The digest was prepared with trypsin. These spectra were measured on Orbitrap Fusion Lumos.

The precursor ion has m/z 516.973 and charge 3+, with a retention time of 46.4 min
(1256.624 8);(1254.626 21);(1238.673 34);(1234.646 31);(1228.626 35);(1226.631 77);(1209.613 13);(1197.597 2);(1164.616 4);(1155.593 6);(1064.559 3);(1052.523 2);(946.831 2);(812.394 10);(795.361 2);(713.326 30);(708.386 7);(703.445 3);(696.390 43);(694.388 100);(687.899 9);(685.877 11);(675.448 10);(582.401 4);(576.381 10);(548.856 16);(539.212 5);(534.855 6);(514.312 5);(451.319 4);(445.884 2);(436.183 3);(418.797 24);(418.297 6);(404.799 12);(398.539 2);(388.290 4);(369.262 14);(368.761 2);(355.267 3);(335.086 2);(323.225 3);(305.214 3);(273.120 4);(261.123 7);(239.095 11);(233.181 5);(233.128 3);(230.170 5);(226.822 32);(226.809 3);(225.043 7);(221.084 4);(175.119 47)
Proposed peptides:
#1 (+304.21)-K(+304.21)VPYYDR	0.90
Modifications: a TMTpro tag on the N-terminus and a TMTpro tag on K1
Calculated mass: 1547.8957 Da
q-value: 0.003
Neutral mass: 1547.897 Da
Residues whose order the peaks leave open: P3-Y4, Y5-D6
Assignments:
(1256.624 8) (?);(1254.626 21) (?);(1238.673 34) (?);(1234.646 31) (?);(1228.626 35) (?);(1226.631 77) (?);(1209.613 13) (?);(1197.597 2) (?);(1164.616 4) (?);(1155.593 6) (?);(1064.559 3) (?);(1052.523 2) (?);(946.831 2) (?);(812.394 10) (y6);(795.361 2) (y6-NH3);(713.326 30) (y5);(708.386 7) (?);(703.445 3) (?);(696.390 43) (?);(694.388 100) (?);(687.899 9) (b6 2+);(685.877 11) (?);(675.448 10) (?);(582.401 4) (?);(576.381 10) (?);(548.856 16) (b4 2+);(539.212 5) (int(PYYD));(534.855 6) (?);(514.312 5) (?);(451.319 4) (?);(445.884 2) (?);(436.183 3) (y3-NH3);(418.797 24) (b2 2+);(418.297 6) (?);(404.799 12) (?);(398.539 2) (?);(388.290 4) (?);(369.262 14) (b1 2+);(368.761 2) (?);(355.267 3) (?);(335.086 2) (?);(323.225 3) (?);(305.214 3) (intact tag);(273.120 4) (y2-NH3);(261.123 7) (?);(239.095 11) (?);(233.181 5) (?);(233.128 3) (?);(230.170 5) (?);(226.822 32) (?);(226.809 3) (?);(225.043 7) (?);(221.084 4) (?);(175.119 47) (y1)